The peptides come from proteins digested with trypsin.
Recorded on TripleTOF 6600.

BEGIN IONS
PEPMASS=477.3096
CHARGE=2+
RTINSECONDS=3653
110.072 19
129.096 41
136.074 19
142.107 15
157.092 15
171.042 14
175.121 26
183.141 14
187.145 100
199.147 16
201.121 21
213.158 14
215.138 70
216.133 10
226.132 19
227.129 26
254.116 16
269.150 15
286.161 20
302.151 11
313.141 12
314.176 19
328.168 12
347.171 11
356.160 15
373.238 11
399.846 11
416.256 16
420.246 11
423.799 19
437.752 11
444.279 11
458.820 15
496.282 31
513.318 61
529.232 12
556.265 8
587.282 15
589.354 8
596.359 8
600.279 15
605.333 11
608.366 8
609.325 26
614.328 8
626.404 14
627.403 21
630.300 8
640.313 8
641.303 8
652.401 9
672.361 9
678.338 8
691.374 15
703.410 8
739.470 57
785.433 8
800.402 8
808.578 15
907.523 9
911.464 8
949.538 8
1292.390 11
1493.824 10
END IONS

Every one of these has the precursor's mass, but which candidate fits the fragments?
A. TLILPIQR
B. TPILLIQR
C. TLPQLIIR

(A)

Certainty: 0.98
Peak labels:
mz,ion
175.121,y1
187.145,a2
215.138,b2
416.256,y3
496.282,y4-NH3
513.318,y4
626.404,y5
739.470,y6